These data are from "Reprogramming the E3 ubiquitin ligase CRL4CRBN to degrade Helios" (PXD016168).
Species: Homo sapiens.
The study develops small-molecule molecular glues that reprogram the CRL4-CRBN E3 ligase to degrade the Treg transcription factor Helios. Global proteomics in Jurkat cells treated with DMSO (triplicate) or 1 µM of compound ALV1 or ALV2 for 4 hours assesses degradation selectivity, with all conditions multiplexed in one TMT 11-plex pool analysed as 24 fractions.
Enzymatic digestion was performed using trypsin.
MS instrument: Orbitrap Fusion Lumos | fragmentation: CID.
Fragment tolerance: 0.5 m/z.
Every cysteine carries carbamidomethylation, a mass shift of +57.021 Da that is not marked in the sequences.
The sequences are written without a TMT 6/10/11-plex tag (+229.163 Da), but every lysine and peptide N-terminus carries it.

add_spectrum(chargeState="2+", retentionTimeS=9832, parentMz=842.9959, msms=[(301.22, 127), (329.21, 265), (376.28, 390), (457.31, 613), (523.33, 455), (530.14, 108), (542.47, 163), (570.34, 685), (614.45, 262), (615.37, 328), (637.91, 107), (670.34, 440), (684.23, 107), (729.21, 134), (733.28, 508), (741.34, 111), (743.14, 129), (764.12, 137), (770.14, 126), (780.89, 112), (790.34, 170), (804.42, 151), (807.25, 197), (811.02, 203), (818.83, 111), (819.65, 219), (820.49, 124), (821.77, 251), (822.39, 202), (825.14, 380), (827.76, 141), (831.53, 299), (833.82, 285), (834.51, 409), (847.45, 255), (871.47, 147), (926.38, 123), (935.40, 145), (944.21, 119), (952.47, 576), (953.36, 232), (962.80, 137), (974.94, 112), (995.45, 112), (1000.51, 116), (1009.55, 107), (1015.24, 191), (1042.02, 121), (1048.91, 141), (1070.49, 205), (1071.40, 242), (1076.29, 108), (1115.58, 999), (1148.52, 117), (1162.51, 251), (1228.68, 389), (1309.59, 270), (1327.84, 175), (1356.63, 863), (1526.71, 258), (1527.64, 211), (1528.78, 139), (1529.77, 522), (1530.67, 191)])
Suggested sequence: VQIYNPAFFK
Assignment confidence: 99%
Calculated monoisotopic mass: 1683.9754 Da | Share of listed intensity explained: 49% | Bonds covered: 9 of 9 | From protein: CMP-N-acetylneuraminate-beta-galactosamide-alpha-2,3-sialyltransferase 2 (ST3GAL2, Q16842) | Observed mass: 1683.977 Da
Fragment assignments: 376.28 y1, 523.33 y2, 670.34 y3, 741.34 y4, 952.47 y6, 1115.58 y7, 1228.68 y8, 1356.63 y9, 329.21 b1, 457.31 b2, 570.34 b3, 733.28 b4, 847.45 b5, 1162.51 b8, 1309.59 b9, 301.22 a1, 542.47 a3, 833.82 precursor-H2O(2+), 953.36 y6 isotope